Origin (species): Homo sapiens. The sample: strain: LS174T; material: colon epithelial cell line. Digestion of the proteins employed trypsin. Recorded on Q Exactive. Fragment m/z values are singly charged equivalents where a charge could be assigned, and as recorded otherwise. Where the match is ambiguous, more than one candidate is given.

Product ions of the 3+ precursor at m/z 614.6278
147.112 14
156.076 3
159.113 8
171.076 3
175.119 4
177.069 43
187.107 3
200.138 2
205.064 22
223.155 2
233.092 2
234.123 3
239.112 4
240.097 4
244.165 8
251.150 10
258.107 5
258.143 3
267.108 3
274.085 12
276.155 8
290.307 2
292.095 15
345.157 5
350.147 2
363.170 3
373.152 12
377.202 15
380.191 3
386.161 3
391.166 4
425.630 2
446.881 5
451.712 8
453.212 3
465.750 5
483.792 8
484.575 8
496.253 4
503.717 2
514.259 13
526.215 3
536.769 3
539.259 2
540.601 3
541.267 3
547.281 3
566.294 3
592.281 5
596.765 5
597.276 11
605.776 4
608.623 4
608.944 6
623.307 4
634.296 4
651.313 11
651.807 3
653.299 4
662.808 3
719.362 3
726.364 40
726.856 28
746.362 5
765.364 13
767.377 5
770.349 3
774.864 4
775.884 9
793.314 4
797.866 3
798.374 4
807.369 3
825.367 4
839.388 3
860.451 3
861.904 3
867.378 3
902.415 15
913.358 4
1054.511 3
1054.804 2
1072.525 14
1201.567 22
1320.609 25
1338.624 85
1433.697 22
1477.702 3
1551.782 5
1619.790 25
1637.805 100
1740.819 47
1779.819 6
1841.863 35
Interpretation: TCSVLHEGLHNHHTEK
Posterior probability: 0.99
Chemical formula: C77H120N26O25S
Monoisotopic mass: 1840.8639 Da
Explained intensity: 78%
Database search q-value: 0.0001
Observed mass: 1840.862 Da
Termini: one end was not made by the enzyme
Order not fixed by the main ion series: G8-L9
What each peak is:
147.112: y1
276.155: y2
377.202: y3
514.259: y4
651.313: y5
765.364: y6
902.415: y7
451.712: y7^2
1072.525: y9
536.769: y9^2
1201.567: y10
1338.624: y11
726.364: y12^2
775.884: y13^2
1637.805: y14
1740.819: y15
205.064: b2
292.095: b3
391.166: b4
770.349: b7
539.259: b10^2
258.143: y2-18
496.253: y4-18
634.296: y5-17
1054.511: y9-18
592.281: y10-18^2
1320.609: y11-18
1433.697: y12-18
767.377: y13-17^2
1619.790: y14-18
861.904: y15-18^2
274.085: b3-18
373.152: b4-18
774.864: b14-18^2
839.388: b15-18^2
177.069: a2
363.170: a4
608.623: parent-18^3
608.944: parent-17^3
1841.863: parent
159.113: SV-28 internal
187.107: SV internal
223.155: LH-28 internal
239.112: HT internal
251.150: LH internal
267.108: HE internal
380.191: LHE internal